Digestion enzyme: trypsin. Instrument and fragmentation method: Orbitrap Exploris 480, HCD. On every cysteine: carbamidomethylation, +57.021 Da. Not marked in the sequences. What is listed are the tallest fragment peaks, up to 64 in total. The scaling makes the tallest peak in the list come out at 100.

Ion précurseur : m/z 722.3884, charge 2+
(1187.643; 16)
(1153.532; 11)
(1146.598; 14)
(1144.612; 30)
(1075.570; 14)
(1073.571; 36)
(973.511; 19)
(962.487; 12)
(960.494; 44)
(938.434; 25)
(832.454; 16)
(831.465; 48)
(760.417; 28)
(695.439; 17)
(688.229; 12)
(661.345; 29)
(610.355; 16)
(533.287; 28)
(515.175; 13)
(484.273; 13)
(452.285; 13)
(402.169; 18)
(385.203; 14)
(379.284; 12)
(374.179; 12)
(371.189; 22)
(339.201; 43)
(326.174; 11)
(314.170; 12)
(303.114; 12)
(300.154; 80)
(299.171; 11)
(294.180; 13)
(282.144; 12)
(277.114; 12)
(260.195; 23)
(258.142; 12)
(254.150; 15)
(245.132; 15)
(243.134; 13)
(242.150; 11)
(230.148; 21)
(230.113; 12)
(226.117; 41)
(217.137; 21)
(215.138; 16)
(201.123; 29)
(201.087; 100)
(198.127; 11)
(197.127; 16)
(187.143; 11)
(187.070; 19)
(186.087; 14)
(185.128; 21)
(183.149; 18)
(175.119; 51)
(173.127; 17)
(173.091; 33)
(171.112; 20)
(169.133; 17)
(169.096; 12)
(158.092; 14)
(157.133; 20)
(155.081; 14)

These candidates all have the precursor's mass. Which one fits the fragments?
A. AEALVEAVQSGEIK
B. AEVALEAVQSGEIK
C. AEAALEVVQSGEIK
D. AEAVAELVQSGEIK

Option B: AEVALEAVQSGEIK. Matched b and y ions: 9 for A, 12 for B, 5 for C and 7 for D.

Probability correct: 0.99
Annotation: 173.091 (a2), 201.087 (b2), 260.195 (y2), 282.144 (b3-H2O), 299.171 (int(AVQ)), 300.154 (b3), 314.170 (int(ALE)), 371.189 (b4), 385.203 (int(ALEA)), 484.273 (b5), 533.287 (y5), 661.345 (y6), 760.417 (y7), 831.465 (y8), 960.494 (y9), 1073.571 (y10), 1144.612 (y11)